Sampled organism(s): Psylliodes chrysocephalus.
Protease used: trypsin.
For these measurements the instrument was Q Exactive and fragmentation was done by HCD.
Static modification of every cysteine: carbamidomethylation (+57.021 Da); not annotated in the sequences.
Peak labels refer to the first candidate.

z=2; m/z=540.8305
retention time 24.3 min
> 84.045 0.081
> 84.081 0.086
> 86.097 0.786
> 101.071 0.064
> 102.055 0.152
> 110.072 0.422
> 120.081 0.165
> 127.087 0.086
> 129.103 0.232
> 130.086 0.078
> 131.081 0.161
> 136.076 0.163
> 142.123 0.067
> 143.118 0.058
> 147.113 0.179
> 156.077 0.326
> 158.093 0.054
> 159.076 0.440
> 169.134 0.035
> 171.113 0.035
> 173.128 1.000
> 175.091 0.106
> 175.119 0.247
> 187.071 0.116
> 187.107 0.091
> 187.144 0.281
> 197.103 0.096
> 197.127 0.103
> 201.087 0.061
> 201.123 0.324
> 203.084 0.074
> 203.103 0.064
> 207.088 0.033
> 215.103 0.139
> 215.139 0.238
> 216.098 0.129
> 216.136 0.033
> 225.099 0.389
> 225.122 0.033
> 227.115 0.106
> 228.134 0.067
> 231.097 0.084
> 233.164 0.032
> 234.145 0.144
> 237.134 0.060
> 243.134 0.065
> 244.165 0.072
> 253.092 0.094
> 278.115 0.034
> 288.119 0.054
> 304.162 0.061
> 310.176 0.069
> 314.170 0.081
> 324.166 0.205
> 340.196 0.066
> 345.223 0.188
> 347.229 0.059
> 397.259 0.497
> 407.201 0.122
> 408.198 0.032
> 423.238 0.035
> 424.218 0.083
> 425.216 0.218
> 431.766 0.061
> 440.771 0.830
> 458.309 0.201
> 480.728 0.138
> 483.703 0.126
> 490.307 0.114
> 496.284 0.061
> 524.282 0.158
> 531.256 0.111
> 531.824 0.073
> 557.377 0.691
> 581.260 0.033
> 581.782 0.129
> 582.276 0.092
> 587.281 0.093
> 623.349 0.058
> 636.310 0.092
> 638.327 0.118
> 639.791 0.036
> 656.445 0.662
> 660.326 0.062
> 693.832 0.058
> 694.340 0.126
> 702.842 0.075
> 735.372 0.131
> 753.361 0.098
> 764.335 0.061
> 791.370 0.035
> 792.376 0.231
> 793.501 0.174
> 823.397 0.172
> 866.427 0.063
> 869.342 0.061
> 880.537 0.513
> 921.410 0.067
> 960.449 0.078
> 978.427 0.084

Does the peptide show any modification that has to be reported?
Modifications to report: none.

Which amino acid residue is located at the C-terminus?
Arginine (R)

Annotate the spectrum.
175.12 y1 +R
345.22 y3 +GL
458.31 y4 +I
557.38 y5 +V
656.45 y6 +V
793.50 y7 +H
397.26 y7^2+
880.54 y8 +S
440.77 y8^2+
490.31 y9^2+ +V
201.12 b2 +TV
425.22 b4 +SH
524.28 b5 +V
623.35 b6 +V
158.09 y1-NH3
431.77 y8-H2O^2+
407.20 b4-H2O
173.13 a2
531.82 prec-H2O^2+
143.12 internal-IG-CO
171.11 internal-IG
187.11 internal-VS
197.10 internal-SH-CO
207.09 internal-SH-H2O
225.10 internal-SH
237.13 internal-HV
324.17 internal-VSH
423.24 internal-VSHV
86.10 imm. L/I
110.07 imm. H

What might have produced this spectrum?
TVSHVVIGLR
P(correct): 0.99
Likely interfering peptide: TGEGFYNYK/2 at m/z 539.75, with y1 147.11, b2 159.08, b3 288.12, y2 310.18, y3 424.22, y4 587.28, y6 791.37